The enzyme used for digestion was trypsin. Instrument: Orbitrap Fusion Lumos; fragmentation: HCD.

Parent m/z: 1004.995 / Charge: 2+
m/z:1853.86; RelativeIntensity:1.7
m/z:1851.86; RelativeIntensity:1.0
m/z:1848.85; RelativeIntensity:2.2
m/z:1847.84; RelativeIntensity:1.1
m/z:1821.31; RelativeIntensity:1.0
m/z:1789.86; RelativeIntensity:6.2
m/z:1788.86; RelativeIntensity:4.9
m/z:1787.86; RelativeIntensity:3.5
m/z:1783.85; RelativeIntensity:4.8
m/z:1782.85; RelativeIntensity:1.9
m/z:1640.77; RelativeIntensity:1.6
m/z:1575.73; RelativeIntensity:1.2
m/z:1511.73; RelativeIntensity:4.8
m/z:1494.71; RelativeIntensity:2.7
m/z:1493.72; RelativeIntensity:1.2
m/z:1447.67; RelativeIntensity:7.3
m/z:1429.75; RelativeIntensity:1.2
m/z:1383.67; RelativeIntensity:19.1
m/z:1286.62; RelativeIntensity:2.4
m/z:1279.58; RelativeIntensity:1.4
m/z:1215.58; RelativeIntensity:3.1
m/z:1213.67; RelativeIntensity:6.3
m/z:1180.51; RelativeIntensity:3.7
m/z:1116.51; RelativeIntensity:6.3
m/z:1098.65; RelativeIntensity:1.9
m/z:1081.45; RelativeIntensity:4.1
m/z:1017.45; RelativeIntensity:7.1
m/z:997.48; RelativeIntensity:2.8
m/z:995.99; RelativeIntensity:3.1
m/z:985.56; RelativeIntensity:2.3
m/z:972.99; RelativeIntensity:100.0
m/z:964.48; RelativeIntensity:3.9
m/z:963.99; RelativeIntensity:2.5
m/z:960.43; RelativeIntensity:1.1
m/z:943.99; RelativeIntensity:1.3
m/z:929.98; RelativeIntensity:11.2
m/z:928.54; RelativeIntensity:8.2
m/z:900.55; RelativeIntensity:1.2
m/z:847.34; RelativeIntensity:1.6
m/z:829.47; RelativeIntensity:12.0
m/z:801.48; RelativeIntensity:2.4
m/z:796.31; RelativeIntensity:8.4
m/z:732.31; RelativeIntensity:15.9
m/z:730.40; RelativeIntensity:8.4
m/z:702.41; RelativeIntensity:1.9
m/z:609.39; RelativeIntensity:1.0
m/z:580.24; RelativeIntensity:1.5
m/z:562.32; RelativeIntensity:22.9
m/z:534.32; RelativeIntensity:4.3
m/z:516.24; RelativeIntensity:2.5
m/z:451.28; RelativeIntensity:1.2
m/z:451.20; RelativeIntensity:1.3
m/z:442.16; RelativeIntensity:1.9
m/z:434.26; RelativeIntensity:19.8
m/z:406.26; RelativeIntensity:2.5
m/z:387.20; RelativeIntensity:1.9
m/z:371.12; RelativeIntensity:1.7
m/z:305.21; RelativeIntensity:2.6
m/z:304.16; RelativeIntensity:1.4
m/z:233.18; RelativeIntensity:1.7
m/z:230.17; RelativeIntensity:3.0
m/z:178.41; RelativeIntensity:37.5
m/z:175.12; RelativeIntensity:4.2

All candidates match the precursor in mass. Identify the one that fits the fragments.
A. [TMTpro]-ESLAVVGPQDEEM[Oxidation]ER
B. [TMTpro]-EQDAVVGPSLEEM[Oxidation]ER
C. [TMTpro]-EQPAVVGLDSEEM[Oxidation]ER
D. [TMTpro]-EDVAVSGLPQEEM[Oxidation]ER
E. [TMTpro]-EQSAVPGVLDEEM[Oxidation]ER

The answer is C. Matched ions (b and y): 7 for A, 9 for B, 19 for C, 7 for D and 9 for E.

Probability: 99%
Peaks accounted for: 175.12 = y1 | 304.16 = y2 | 305.21 = intact tag | 387.20 = y3-64 | 406.26 = a1 | 434.26 = b1 | 451.20 = y3 | 516.24 = y4-64 | 534.32 = a2 | 562.32 = b2 | 580.24 = y4 | 702.41 = a4 | 730.40 = b4 | 732.31 = y6-64 | 796.31 = y6 | 801.48 = a5 | 829.47 = b5 | 847.34 = y7-64 | 900.55 = a6 | 928.54 = b6 | 960.43 = y8-64 | 972.99 = p-64^2 | 985.56 = b7 | 995.99 = p-18^2 | 1017.45 = y9-64 | 1081.45 = y9 | 1098.65 = b8 | 1116.51 = y10-64 | 1180.51 = y10 | 1213.67 = b9 | 1215.58 = y11-64 | 1279.58 = y11 | 1286.62 = y12-64 | 1383.67 = y13-64 | 1429.75 = b11 | 1447.67 = y13 | 1511.73 = y14-64 | 1575.73 = y14